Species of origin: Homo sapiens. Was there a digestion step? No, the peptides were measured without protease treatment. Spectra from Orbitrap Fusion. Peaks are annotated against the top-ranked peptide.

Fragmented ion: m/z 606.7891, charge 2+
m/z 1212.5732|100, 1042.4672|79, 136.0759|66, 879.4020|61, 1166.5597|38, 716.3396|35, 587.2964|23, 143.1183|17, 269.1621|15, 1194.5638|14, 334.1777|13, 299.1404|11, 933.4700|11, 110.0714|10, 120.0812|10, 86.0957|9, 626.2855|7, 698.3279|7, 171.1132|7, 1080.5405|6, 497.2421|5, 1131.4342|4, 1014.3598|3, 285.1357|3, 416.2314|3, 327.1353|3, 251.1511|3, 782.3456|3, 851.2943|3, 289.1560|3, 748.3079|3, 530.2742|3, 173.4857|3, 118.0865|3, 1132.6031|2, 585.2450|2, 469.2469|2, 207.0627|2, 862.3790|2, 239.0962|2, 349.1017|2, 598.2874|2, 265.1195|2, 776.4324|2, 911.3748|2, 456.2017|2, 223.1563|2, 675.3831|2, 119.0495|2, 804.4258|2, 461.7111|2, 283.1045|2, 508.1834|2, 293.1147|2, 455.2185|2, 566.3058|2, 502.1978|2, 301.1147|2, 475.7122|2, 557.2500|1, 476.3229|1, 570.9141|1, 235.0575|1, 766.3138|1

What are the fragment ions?
  269.1621 y2+ +HL
  416.2314 y3+ +F
  530.2742 y4+ +N
  587.2964 y5+ +G
  716.3396 y6+ +E
  879.4020 y7+ +Y
  1042.4672 y8+ +Y
  171.1132 b2+ +GL
  334.1777 b3+ +Y
  497.2421 b4+ +Y
  626.2855 b5+ +E
  251.1511 y2-H2O+
  698.3279 y6-H2O+
  862.3790 y7-NH3+
  143.1183 a2+
  469.2469 a4+
  598.2874 a5+
  1212.5732 parent+
  265.1195 internal YE-CO
  283.1045 internal EGN-H2O
  285.1357 internal FH
  293.1147 internal YE
  299.1404 internal YY-CO
  301.1147 internal EGN
  327.1353 internal YY
  456.2017 internal GNFH
  86.0957 imm(L/I)
  110.0714 imm(H)
  120.0812 imm(F)
  136.0759 imm(Y)

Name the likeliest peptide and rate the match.
GLYYEGNFHL [high]

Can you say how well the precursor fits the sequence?
theoretical_mz=606.7878; error=+2.1 ppm.

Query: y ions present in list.
y2, y3, y4, y5, y6, y7 and y8.

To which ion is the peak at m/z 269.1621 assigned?
That's y2+ at m/z 269.1621, in other words the last 2 residues (HL), charge 1+.